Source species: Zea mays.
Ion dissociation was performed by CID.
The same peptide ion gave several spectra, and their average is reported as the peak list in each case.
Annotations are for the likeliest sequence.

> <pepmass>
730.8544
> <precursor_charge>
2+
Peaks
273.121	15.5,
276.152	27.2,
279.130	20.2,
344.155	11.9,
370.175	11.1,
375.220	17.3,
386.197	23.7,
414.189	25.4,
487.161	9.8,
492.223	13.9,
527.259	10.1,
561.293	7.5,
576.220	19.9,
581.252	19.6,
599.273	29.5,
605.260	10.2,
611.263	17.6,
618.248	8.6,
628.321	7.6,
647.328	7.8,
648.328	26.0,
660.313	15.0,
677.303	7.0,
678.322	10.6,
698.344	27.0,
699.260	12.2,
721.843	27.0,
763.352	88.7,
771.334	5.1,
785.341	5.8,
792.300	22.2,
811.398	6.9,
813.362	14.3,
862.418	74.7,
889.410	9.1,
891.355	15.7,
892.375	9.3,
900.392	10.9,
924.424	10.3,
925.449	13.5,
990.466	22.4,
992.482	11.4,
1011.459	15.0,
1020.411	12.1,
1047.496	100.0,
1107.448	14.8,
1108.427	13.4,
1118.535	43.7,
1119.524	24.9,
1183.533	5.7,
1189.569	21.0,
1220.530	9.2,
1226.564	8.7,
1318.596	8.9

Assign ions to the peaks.
mz,ion
276.152,y2 +EK
375.220,y3 +V
561.293,y4 +W
648.328,y5 +S
763.352,y6 +N(+0.98)
862.418,y7 +V
990.466,y8 +Q
1047.496,y9 +G
1118.535,y10 +A
1189.569,y11 +A
1318.596,y12 +E
414.189,b5
599.273,b7 +GQ
698.344,b8 +V
813.362,b9 +N(+0.98)
900.392,b10 +S
581.252,b7-H2O
386.197,a5
721.843,precursor-H2O++
1119.524,y10 isotope

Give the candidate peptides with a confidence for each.
AAEAAGQVN(+0.98)SWVEK
Posterior probability: 0.99

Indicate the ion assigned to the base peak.
The m/z 1047.496 peak is y9, meaning the last 9 residues (GQVNSWVEK), charge 1+.

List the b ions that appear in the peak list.
b5, b7, b8, b9 and b10.

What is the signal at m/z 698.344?
Peak m/z 698.344 -> b8: the first 8 residues (AAEAAGQV), charge 1+.

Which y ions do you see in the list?
y2, y3, y4, y5, y6, y7, y8, y9, y10, y11 and y12.